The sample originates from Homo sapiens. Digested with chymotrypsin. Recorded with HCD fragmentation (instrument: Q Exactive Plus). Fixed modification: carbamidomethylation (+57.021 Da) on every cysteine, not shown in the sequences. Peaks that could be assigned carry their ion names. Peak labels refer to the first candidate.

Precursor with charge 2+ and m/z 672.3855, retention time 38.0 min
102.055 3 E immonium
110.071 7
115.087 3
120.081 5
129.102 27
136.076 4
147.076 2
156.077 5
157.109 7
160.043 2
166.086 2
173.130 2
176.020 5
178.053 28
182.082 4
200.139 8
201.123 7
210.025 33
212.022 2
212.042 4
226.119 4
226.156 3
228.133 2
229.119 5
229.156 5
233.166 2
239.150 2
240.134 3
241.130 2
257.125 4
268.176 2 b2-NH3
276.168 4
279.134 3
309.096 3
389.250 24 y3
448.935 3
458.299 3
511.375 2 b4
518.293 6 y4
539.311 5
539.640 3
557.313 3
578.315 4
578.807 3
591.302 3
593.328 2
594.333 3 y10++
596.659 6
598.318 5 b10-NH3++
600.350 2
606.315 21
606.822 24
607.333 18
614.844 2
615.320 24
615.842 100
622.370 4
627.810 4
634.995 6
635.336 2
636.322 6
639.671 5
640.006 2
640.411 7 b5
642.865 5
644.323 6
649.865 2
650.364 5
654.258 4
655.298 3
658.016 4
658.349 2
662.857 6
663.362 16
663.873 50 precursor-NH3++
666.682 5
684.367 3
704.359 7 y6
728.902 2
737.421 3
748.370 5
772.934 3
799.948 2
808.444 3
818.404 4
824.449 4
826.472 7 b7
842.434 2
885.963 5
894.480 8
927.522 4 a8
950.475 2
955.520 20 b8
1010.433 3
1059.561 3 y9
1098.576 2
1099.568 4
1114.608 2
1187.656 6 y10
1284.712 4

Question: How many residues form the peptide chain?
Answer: Number of residues: 11.

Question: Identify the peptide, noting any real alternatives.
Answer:
  RKLLEGEETRL: 99%

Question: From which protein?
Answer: Neurofilament light polypeptide (NEFL, P07196), residues 390 to 400.